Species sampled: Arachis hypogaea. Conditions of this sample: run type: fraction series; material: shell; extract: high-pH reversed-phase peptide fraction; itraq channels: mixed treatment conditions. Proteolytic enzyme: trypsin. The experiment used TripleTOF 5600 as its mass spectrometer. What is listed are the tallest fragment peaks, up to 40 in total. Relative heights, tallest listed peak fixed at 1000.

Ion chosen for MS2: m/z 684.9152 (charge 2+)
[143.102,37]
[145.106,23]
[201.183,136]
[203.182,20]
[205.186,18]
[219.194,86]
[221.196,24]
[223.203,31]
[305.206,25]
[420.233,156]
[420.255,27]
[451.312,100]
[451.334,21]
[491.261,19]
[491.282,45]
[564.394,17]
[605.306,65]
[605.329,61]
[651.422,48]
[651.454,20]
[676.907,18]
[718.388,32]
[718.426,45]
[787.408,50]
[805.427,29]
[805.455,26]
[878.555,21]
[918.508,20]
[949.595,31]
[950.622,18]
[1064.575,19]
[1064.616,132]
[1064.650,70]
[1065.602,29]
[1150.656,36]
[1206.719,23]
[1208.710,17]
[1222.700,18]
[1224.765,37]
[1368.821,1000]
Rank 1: [iTRAQ8plex]-DANISIK[iTRAQ8plex] (confidence 99%)
Mods: an iTRAQ 8-plex tag on the N-terminus and an iTRAQ 8-plex tag on K7
Formula: C46[13C]14H105N15[15N]2O18
Theoretical neutral mass: 1367.8234 Da
Precursor mass error: -5.5 ppm
Explained intensity: 61%
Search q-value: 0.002
Measured neutral mass: 1367.816 Da
Residues the ladder does not order: none
Fragment assignments: 451.312 = y1, 564.394 = y2, 651.422 = y3, 878.555 = y5, 949.595 = y6, 420.233 = b1, 491.282 = b2, 605.329 = b3, 718.388 = b4, 805.427 = b5, 918.508 = b6, 787.408 = b5-H2O, 1368.821 = prec